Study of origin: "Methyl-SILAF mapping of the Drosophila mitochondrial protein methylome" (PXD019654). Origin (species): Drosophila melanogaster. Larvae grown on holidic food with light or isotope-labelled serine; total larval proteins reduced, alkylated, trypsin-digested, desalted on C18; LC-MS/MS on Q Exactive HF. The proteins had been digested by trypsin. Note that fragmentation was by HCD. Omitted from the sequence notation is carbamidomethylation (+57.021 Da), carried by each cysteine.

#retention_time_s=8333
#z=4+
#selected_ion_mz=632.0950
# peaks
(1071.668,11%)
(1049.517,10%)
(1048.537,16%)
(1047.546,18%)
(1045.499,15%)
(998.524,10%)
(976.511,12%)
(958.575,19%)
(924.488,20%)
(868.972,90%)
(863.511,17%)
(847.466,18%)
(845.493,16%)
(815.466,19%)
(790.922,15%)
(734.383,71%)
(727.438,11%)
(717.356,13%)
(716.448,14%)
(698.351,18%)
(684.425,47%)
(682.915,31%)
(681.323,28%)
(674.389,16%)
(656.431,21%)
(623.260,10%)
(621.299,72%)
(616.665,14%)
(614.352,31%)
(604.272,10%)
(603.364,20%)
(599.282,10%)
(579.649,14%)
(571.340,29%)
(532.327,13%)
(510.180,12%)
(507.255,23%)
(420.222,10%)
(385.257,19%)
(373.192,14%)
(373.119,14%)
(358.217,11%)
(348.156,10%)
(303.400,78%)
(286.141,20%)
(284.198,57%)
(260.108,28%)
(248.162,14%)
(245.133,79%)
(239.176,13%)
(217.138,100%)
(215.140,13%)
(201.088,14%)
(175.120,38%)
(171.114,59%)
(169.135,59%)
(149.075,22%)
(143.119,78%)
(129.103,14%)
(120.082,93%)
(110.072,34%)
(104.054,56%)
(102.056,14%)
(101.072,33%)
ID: GILMLMQPCDHIIEIAFPLRR as its M+2 isotope
Reliability: likely
Fragment ions: Imm-Q at 101.072, Imm-E at 102.056, Imm-M at 104.054, Imm-H at 110.072, Imm-F at 120.082, a2+ at 143.119, b2+ at 171.114, y1+ at 175.120, b3+ at 284.198, internal ILM at 358.217, internal PCD at 373.119, internal LMQ at 373.192, internal PCDH at 510.180, y14+++ at 579.649, internal PCDHI at 623.260, y11++ at 682.915, y14++ at 868.972, y15-NH3++ at 924.488, y16++ at 998.524